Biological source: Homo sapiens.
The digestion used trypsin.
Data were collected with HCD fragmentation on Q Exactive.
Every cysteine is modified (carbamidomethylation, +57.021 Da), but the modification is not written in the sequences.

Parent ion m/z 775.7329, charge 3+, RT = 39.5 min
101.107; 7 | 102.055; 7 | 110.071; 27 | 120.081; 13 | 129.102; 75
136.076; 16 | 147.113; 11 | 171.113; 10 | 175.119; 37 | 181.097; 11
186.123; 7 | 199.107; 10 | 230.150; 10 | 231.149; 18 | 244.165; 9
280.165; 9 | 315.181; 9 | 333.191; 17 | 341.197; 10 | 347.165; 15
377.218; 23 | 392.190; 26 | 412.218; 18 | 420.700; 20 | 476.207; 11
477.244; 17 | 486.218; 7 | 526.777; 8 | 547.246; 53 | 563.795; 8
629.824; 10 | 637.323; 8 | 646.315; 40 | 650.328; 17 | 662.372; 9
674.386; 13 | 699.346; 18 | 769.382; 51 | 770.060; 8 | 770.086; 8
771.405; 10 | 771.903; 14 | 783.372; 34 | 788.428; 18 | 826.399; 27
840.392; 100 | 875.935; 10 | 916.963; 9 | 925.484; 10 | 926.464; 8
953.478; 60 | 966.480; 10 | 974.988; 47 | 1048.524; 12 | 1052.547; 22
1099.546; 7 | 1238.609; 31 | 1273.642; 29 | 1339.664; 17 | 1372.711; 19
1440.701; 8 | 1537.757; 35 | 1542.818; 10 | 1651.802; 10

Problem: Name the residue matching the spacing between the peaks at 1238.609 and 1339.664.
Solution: gap=101.055; residue=threonine (T); residue mass=101.048

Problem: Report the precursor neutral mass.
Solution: The m/z less the proton mass (1.00728), all multiplied by 3, is 2324.177 Da.

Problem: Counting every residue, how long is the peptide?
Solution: A total of 22 residues.

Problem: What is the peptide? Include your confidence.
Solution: KTFPTVNPTTGEVIGHVAEGDR
Confidence: 99%

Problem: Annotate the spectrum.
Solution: 101.11 (a1+) | 102.06 (imm E) | 110.07 (imm H) | 120.08 (imm F) | 171.11 (int. IG) | 175.12 (y1+) | 181.10 (int. PT-H2O) | 199.11 (int. PT) | 230.15 (b2+) | 347.17 (y3+) | 377.22 (b3+) | 392.19 (y7++) | 412.22 (int. PTVN) | 420.70 (y8++) | 476.21 (y4+) | 477.24 (y9++) | 486.22 (int. PTTGE) | 526.78 (y10++) | 547.25 (y5+) | 563.80 (b11-H2O++) | 637.32 (b12++) | 646.32 (y6+) | 650.33 (y19+++) | 674.39 (b6+) | 699.35 (y20+++) | 769.38 (y15++) | 770.06 (parent-NH3+++) | 771.41 (b7-NH3+) | 771.90 (b15++) | 783.37 (y7+) | 788.43 (b7+) | 826.40 (y16++) | 840.39 (y8+) | 875.94 (y17++) | 925.48 (b18++) | 926.46 (y18++) | 953.48 (y9+) | 966.48 (y19-NH3++) | 974.99 (y19++) | 1048.52 (y20++) | 1052.55 (y10+) | 1238.61 (y12+) | 1273.64 (b12+) | 1339.66 (y13+) | 1372.71 (b13+) | 1440.70 (y14+) | 1537.76 (y15+) | 1542.82 (b15+) | 1651.80 (y16+)